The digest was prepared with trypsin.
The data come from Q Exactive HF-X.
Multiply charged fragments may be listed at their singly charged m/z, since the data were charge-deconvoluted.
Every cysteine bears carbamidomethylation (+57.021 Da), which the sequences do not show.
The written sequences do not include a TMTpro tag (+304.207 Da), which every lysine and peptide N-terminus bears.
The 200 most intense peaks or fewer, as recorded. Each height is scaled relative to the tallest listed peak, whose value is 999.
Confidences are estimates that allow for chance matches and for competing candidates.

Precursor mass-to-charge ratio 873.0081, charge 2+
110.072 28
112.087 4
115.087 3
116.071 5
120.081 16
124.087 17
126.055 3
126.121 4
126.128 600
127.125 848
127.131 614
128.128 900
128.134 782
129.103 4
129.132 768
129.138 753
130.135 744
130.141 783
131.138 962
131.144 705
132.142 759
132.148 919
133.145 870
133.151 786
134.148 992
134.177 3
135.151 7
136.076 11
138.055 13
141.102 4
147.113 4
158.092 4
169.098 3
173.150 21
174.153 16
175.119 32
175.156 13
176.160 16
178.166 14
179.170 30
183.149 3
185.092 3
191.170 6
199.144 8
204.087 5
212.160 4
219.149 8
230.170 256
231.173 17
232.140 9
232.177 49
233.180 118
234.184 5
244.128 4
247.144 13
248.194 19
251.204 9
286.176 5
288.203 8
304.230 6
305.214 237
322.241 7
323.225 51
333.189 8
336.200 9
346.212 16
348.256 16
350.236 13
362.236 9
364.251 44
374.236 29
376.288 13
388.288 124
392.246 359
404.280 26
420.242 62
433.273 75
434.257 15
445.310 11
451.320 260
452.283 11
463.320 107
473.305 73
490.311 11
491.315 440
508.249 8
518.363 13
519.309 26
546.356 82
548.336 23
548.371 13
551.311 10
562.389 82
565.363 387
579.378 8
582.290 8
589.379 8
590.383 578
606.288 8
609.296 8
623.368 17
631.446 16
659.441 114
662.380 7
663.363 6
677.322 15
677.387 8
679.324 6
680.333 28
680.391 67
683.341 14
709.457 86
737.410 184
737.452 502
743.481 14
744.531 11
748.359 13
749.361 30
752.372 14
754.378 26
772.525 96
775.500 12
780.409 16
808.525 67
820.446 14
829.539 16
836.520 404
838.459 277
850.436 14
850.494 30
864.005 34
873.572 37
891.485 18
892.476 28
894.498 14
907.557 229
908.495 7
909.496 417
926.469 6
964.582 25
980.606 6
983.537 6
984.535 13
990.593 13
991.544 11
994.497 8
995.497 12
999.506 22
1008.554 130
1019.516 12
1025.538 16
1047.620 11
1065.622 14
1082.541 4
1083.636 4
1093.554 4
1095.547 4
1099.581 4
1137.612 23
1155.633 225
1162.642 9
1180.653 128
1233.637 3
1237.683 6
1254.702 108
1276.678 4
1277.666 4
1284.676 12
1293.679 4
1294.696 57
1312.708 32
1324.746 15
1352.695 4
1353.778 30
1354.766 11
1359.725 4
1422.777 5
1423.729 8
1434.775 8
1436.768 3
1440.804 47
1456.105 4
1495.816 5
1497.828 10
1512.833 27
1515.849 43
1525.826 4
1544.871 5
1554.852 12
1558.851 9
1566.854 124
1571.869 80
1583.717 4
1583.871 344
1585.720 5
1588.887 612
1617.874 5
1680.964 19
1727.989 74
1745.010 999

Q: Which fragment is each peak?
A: [(120.081, "imm(F)"), (126.121, "reporter"), (126.128, "reporter"), (127.125, "reporter"), (127.131, "reporter"), (128.128, "reporter"), (128.134, "reporter"), (129.132, "reporter"), (129.138, "reporter"), (130.135, "reporter"), (130.141, "reporter"), (131.138, "reporter"), (131.144, "reporter"), (132.142, "reporter"), (132.148, "reporter"), (133.145, "reporter"), (133.151, "reporter"), (134.148, "reporter"), (135.151, "reporter"), (199.144, "VV internal"), (219.149, "VF-CO internal"), (247.144, "VF internal"), (305.214, "cleaved tag"), (346.212, "VVF internal"), (364.251, "a(1)"), (392.246, "b(1)"), (451.320, "y(1)"), (463.320, "a(2)"), (473.305, "b(2)-H2O"), (491.315, "b(2)"), (548.336, "y(2)-NH3"), (562.389, "a(3)"), (565.363, "y(2)"), (590.383, "b(3)"), (662.380, "y(3)-H2O"), (663.363, "y(3)-NH3"), (677.387, "y(10)^2"), (680.391, "y(3)"), (709.457, "a(4)"), (737.410, "y(4)"), (737.452, "b(4)"), (808.525, "a(5)"), (820.446, "y(5)-H2O"), (836.520, "b(5)"), (838.459, "y(5)"), (864.005, "precursor-H2O^2"), (891.485, "y(6)-H2O"), (892.476, "y(6)-NH3"), (907.557, "b(6)"), (909.496, "y(6)"), (990.593, "b(7)-H2O"), (991.544, "y(7)-NH3"), (1047.620, "b(8)-H2O"), (1065.622, "b(8)"), (1155.633, "y(8)"), (1162.642, "b(9)-H2O"), (1180.653, "b(9)"), (1237.683, "y(9)-NH3"), (1254.702, "y(9)"), (1276.678, "b(10)-H2O"), (1277.666, "b(10)-NH3"), (1294.696, "b(10)"), (1353.778, "y(10)"), (1745.010, "precursor")]

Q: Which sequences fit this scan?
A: SVVFVATGDNK - very high, 99%

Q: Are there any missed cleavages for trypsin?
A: There are none.

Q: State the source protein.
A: 6-phosphogluconolactonase (PGLS, A0A9F2R9J6), residues 203 to 213.

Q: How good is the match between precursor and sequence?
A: Compared with the calculated m/z (873.0081), the error amounts to 0.0 ppm.

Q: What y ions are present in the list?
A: y1, y2, y3, y4, y5, y6, y8, y9 and y10.